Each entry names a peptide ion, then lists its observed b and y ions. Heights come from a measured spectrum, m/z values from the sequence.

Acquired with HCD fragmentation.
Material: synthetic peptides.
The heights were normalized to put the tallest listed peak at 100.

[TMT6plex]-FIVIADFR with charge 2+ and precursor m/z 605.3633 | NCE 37
175.119 | 11 y1
322.187 | 100 y2
377.239 | 17 b1
490.323 | 18 b2
589.391 | 23 b3
621.336 | 2 y5
702.475 | 11 b4
720.404 | 4 y6
773.512 | 6 b5
833.488 | 5 y7
888.539 | 34 b6

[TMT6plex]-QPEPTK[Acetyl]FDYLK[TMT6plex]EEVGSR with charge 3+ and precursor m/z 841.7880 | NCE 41
120.081 | 10 F immonium
175.119 | 24 y1
262.151 | 3 y2
319.172 | 12 y3
358.229 | 100 b1
418.241 | 25 y4
455.282 | 5 b2
517.296 | 5 y7 2+
547.283 | 15 y5
573.838 | 2 y8 2+
584.324 | 26 b3
655.369 | 25 y9 2+
676.326 | 9 y6
681.377 | 1 b4
712.883 | 3 y10 2+
782.425 | 6 b5
786.417 | 3 y11 2+
871.470 | 3 y12 2+
921.994 | 2 y13 2+
924.519 | 2 b11 2+
952.530 | 3 b6
970.520 | 12 y14 2+
1033.584 | 4 y7
1035.041 | 1 y15 2+
1083.568 | 2 y16 2+
1146.668 | 4 y8
1214.625 | 3 b8
1309.731 | 7 y9
1424.758 | 5 y10
1571.827 | 3 y11
1741.932 | 1 y12

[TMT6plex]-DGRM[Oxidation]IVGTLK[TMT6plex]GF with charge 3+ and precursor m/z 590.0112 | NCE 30
166.086 | 12 y1
223.108 | 14 y2
279.664 | 71 b3 2+
345.197 | 100 b1
353.181 | 39 b4 2+
397.752 | 6 y5 2+
409.723 | 19 b5 2+
426.263 | 7 y6 2+
459.257 | 40 b6 2+
475.797 | 7 y7 2+
487.768 | 14 b7 2+
538.292 | 24 b8 2+
558.320 | 16 b3
580.366 | 70 y3
594.834 | 21 b9 2+
693.450 | 31 y4
712.418 | 61 y11 2+
773.463 | 40 b10 2+
794.497 | 16 y5
851.519 | 67 y6
950.587 | 21 y7
1063.671 | 13 y8

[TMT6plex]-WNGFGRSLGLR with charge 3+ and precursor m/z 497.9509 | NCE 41
175.119 | 100 y1
288.203 | 8 y2
345.224 | 23 y3
379.735 | 3 y7 2+
416.250 | 14 b1
458.309 | 20 y4
474.256 | 12 b6 2+
481.780 | 7 y9 2+
517.772 | 9 b7 2+
530.292 | 33 b2
538.802 | 13 y10 2+
545.341 | 43 y5
574.314 | 7 b8 2+
587.314 | 59 b3
602.825 | 39 b9 2+
734.382 | 11 b4
791.404 | 10 b5
947.505 | 3 b6

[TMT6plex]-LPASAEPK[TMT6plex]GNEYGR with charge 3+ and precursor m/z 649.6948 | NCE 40
175.119 | 100 y1
232.140 | 6 y2
343.254 | 91 b1
395.204 | 29 y3
440.307 | 3 b2
511.344 | 10 b3
524.246 | 4 y4
526.788 | 1 y7 2+
575.314 | 66 y8 2+
598.376 | 16 b4
626.887 | 3 b8 2+
638.289 | 3 y5
639.836 | 5 y9 2+
655.398 | 3 b9 2+
669.413 | 13 b5
675.354 | 11 y10 2+
695.311 | 13 y6
712.419 | 3 b10 2+
718.870 | 14 y11 2+
754.389 | 13 y12 2+
776.940 | 7 b11 2+
798.456 | 18 b6
802.915 | 99 y13 2+
858.472 | 12 b12 2+
886.983 | 15 b13 2+
895.509 | 71 b7
1052.569 | 3 y7
1149.621 | 24 y8
1278.664 | 5 y9
1349.701 | 4 y10
1436.733 | 5 y11
1507.770 | 3 y12
1604.823 | 3 y13

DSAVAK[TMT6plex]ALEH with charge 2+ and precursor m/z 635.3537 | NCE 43
156.077 | 100 y1
203.066 | 11 b2
274.103 | 17 b3
285.119 | 8 y2
373.172 | 5 b4
398.203 | 3 y3
444.209 | 1 b5
469.241 | 3 y4
801.467 | 33 b6
826.498 | 4 y5
872.504 | 21 b7
897.536 | 9 y6
985.588 | 6 b8
996.604 | 2 y7
1114.631 | 2 b9

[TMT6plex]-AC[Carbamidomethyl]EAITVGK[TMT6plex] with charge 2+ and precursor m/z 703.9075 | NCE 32
301.207 | 56 b1
376.276 | 28 y1
433.297 | 98 y2
461.238 | 29 b2
532.366 | 45 y3
590.281 | 64 b3
633.413 | 100 y4
661.318 | 85 b4
774.402 | 75 b5
817.534 | 43 y6
875.449 | 43 b6
946.577 | 17 y7
974.518 | 28 b7
1031.539 | 10 b8
1106.608 | 31 y8

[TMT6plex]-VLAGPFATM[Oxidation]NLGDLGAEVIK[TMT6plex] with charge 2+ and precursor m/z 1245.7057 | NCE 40
329.239 | 100 b1
376.276 | 84 y1
442.323 | 97 b2
489.360 | 52 y2
513.360 | 75 b3
570.381 | 60 b4
588.428 | 33 y3
667.434 | 4 b5
717.471 | 22 y4
788.508 | 13 y5
814.502 | 35 b6
845.529 | 35 y6
885.540 | 36 b7
958.613 | 50 y7
986.587 | 20 b8
1073.640 | 8 y8
1130.662 | 28 y9
1133.623 | 2 b9
1243.746 | 10 y10
1247.666 | 3 b10
1357.789 | 10 y11
1360.750 | 1 b11
1532.798 | 2 b13